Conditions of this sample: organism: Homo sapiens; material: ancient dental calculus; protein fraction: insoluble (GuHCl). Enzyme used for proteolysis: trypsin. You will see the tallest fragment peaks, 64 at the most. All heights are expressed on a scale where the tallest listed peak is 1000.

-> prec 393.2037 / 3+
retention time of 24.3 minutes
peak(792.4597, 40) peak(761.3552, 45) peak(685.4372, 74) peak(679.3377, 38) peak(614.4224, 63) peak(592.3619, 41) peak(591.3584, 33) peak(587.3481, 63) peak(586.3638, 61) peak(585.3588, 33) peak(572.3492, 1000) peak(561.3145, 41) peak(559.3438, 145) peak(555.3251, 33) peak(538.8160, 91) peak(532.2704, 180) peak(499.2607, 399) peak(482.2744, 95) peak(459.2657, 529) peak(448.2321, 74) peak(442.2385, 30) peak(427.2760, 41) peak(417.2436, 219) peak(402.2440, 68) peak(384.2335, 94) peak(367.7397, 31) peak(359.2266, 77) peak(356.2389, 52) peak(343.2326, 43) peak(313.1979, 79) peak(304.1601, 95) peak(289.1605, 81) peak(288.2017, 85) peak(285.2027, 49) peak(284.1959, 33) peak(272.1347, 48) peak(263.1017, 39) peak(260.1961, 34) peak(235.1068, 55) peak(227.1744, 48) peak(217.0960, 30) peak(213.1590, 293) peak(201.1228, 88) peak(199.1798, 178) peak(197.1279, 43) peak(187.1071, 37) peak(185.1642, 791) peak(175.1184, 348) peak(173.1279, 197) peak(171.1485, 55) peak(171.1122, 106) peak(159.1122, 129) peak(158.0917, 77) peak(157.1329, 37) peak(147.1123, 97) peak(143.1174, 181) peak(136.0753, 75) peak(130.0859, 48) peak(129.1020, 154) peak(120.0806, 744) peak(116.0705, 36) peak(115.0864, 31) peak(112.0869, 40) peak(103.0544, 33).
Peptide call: RGVADFDLER (confidence 0.99)
PTMs: none
Formula: C50H80N16O17
Mass error: +0.5 ppm
Matched intensity: 30%
Bond coverage: 7 of 9
Neutral mass: 1176.589 Da
Assigned peaks:
120.08 → Imm-F
499.26 → b5
175.12 → y1
417.24 → y3
532.27 → y4
304.16 → y2
384.23 → b4
313.20 → b3
158.09 → y1-NH3
356.24 → a4
285.20 → a3
761.36 → b7
112.09 → Imm-R-NH3
679.34 → y5